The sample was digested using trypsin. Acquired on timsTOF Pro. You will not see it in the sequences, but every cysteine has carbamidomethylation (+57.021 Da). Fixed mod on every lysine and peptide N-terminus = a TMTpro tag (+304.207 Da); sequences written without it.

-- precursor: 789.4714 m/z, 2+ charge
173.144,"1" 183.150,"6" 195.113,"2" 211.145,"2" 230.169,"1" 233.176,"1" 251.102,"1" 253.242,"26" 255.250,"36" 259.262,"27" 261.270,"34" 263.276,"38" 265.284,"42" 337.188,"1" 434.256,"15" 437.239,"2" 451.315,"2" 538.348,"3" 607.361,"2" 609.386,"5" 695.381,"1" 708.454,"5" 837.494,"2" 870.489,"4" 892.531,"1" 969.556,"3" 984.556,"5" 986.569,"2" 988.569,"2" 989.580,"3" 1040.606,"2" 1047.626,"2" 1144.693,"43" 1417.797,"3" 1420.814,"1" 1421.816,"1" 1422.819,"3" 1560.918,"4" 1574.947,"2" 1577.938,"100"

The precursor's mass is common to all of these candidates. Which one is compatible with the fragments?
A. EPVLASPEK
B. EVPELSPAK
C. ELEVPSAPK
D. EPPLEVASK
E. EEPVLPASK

EPPLEVASK, listed as D. Match counts for b and y ions: 4 for A, 3 for B, 3 for C, 11 for D and 7 for E.

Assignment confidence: confident, 99%
Interpreted peaks: 434.256 b_1+ | 451.315 y_1+ | 538.348 y_2+ | 609.386 y_3+ | 708.454 y_4+ | 837.494 y_5+ | 870.489 b_5+ | 969.556 b_6+ | 1040.606 b_7+ | 1047.626 y_7+ | 1144.693 y_8+ | 1577.938 precursor+